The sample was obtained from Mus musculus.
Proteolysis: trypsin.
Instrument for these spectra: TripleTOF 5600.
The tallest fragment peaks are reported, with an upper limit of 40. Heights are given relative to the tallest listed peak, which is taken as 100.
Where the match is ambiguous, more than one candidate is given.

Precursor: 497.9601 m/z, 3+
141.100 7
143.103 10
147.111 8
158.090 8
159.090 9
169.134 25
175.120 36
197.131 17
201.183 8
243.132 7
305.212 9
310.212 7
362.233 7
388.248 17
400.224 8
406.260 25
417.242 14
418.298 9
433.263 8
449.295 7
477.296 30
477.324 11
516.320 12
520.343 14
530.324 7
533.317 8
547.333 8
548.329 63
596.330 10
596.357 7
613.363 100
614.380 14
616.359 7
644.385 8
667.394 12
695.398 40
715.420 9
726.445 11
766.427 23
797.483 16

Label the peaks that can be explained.
y1-17 158.09, y1 175.12, LE internal 243.13, whole tag 305.21, LPV internal 310.21, y3-17 400.22, b1 406.26, y3 417.24, a2 449.30, b2 477.30, y4 516.32, a3 520.34, b3-18 530.32, b3 548.33, y5-17 596.33, y5 613.36, b4 695.40, y6 726.45, b5 766.43, y7 797.48

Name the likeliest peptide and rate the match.
[iTRAQ8plex]-TAAFALPVLER (90%)

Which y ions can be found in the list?
y1, y3, y4, y5, y6 and y7.

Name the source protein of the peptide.
Probable ATP-dependent RNA helicase DDX27 (Ddx27, Q921N6), residues 235 to 245.

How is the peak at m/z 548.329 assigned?
mz=548.329; ion=b3; description=the first 3 residues (TAA), charge 1+

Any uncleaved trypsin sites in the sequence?
No missed sites.